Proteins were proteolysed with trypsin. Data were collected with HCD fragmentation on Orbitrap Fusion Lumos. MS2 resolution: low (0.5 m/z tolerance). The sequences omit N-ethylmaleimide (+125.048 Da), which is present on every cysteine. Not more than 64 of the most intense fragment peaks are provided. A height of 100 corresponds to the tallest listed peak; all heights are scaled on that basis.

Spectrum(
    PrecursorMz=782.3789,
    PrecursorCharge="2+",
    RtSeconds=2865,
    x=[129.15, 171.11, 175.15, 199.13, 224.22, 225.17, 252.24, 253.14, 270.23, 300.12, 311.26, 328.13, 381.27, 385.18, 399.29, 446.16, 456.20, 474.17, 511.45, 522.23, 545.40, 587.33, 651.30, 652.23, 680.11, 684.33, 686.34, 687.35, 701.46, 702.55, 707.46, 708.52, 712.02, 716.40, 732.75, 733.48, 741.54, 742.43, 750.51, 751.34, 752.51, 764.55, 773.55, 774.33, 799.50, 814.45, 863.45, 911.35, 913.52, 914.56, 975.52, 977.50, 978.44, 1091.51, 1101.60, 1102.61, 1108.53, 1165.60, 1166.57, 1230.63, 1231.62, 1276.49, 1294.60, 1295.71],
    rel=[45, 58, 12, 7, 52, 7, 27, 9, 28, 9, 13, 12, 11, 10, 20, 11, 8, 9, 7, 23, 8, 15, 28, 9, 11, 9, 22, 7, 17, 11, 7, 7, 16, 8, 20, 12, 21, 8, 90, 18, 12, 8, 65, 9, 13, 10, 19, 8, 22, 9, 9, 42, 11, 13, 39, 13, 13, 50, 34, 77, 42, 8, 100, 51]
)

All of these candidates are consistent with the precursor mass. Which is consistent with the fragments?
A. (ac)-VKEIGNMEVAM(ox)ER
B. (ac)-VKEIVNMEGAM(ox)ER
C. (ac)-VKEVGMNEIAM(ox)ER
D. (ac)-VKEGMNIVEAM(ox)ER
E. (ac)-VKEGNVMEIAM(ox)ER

Candidate D, (ac)-VKEGMNIVEAM(ox)ER. b and y ions matched in the spectrum: 9 for A, 8 for B, 9 for C, 17 for D and 10 for E.

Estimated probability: 85%
Peaks accounted for: y1 175.15 | y4 522.23 | y5 651.30 | y6 750.51 | y7 863.45 | y8 977.50 | y9 1108.53 | y10 1165.60 | y11 1294.60 | y12^2 712.02 | b2 270.23 | b3 399.29 | b4 456.20 | b5 587.33 | b6 701.46 | b7 814.45 | b8 913.52 | y9-NH3 1091.51 | b2-H2O 252.24 | b3-H2O 381.27 | b6-NH3 684.33 | p-H2O^2 773.55 | y5+i 652.23 | y6+i 751.34 | b8+i 914.56 | y8+i 978.44 | y10+i 1166.57 | y11+i 1295.71